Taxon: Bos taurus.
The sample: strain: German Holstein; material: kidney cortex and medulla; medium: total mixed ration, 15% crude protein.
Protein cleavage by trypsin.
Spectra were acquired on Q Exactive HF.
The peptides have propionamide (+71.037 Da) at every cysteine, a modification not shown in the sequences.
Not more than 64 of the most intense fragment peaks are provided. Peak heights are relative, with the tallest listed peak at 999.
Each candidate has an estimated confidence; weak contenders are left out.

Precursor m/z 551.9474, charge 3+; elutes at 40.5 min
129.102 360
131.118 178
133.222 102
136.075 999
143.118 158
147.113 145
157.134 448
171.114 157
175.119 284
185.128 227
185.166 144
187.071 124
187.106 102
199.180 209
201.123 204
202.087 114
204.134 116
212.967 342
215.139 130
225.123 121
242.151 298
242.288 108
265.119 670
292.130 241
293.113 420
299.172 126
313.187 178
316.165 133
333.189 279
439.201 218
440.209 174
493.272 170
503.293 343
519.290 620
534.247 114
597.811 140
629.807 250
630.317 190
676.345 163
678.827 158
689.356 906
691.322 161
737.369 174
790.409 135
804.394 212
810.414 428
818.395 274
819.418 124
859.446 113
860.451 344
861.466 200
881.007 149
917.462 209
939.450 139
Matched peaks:
175.119 y1 +R
333.189 y3 +AS
503.293 y5 +GL
689.356 y7 +GE
818.395 y8 +E
917.462 y9 +V
629.807 y12++ +PPM[+15.9949]
185.128 b2 +LA
299.172 b3 +N
493.272 b5 +PP
737.369 b7 +PM[+15.9949]
316.165 y3-NH3
597.811 y12-CH4SO++
819.418 b8-NH3
157.134 a2
242.151 int. GLA
439.201 int. PPPM[+15.9949]
Top candidate: LANPPPM[+15.9949]VEGEGLASR (confidence 0.99)
Modifications: oxidation on M7
Chemical formula: C70H116N20O24S
Calculated mass: 1652.8192 Da
Precursor error: +0.7 ppm
Share of listed intensity explained: 35%
Bond coverage: 10 of 15
Source protein: Ankyrin 3 (ANK3, A0AAA9RXF1)
Position in protein: 1030-1045
Protein's organism: Bos taurus
Observed mass: 1652.820 Da
Order not shown by the fragments: L1-A2, P6-M7, G10-E11, G12-L13, A14-S15